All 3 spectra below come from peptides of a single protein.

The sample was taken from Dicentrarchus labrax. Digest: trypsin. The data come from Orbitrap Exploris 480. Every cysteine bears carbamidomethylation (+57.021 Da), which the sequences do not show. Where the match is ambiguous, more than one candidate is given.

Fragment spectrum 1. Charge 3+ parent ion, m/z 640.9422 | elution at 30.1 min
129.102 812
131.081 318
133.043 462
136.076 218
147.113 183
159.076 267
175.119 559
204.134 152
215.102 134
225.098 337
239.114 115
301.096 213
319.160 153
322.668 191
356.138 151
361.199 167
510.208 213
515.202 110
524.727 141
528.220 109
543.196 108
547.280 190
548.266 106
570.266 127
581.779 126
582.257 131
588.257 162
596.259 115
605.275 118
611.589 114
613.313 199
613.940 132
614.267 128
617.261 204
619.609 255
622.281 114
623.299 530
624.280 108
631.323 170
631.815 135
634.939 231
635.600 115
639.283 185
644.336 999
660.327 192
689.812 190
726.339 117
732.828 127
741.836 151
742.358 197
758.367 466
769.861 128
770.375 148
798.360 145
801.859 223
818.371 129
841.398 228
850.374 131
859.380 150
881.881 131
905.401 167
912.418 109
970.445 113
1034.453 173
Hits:
  ASCSHTN[Deamidated]KEM[Oxidation]NPWWR | secure, 98%
Labelled peaks: {"175.12": "y1", "361.20": "y2", "547.28": "y3", "644.34": "y4", "322.67": "y4(2+)", "758.37": "y5", "905.40": "y6", "1034.45": "y7", "581.78": "y8(2+)", "639.28": "y9(2+)", "689.81": "y10(2+)", "801.86": "y12(2+)", "881.88": "y13(2+)", "617.26": "y14(3+)", "159.08": "b2", "543.20": "b5", "769.86": "y12-64(2+)", "301.10": "b3-18", "131.08": "a2", "515.20": "a5", "619.61": "precursor-64(3+)", "634.94": "precursor-18(3+)", "133.04": "imm(C(cam))"}

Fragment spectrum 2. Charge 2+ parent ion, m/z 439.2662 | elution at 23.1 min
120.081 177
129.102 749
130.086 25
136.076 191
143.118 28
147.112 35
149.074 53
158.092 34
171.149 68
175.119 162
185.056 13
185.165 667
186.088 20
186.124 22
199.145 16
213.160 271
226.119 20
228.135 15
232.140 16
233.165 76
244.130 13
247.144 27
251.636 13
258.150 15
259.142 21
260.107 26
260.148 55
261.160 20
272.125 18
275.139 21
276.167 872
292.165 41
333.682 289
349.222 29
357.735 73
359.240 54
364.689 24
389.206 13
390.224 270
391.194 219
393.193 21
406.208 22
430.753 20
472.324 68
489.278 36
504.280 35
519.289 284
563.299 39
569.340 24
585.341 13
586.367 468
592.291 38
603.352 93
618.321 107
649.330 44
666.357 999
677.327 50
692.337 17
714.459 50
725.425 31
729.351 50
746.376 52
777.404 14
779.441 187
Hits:
  YKNLALR | probable, 95%
Labelled peaks: {"175.12": "y1", "359.24": "y3", "472.32": "y4", "586.37": "y5", "714.46": "y6", "357.74": "y6(2+)", "292.17": "b2", "406.21": "b3", "519.29": "b4", "260.15": "b4(2+)", "158.09": "y1-17", "569.34": "y5-17", "349.22": "y6-17(2+)", "275.14": "b2-17", "251.64": "b4-17(2+)", "430.75": "precursor-17(2+)", "136.08": "imm(Y)"}

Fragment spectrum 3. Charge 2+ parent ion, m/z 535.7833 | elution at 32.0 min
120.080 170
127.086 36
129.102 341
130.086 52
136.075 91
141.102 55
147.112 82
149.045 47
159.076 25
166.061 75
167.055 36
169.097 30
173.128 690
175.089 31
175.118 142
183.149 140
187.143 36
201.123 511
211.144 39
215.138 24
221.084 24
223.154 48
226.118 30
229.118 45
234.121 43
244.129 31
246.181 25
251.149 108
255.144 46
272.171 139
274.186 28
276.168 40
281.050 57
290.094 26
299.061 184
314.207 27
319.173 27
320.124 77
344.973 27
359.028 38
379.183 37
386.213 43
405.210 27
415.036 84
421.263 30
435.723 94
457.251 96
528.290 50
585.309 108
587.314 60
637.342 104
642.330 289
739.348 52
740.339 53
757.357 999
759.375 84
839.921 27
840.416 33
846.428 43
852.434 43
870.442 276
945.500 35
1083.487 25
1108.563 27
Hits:
  SLLDGGAANPR | secure, 99%
Labelled peaks: {"175.12": "y1", "272.17": "y2", "386.21": "y3", "457.25": "y4", "528.29": "y5", "585.31": "y6", "642.33": "y7", "757.36": "y8", "379.18": "y8(2+)", "870.44": "y9", "435.72": "y9(2+)", "201.12": "b2", "314.21": "b3", "255.14": "y2-17", "739.35": "y8-18", "852.43": "y9-18", "173.13": "a2", "229.12": "int(LD)"}

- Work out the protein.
  Fucose binding lectin (B5AXH0).

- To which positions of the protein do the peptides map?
  YKNLALR (21-27), SLLDGGAANPR (107-117), ASCSHTNKEMNPWWR (204-218).

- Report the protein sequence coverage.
  33 of 311 residues, which is 11%.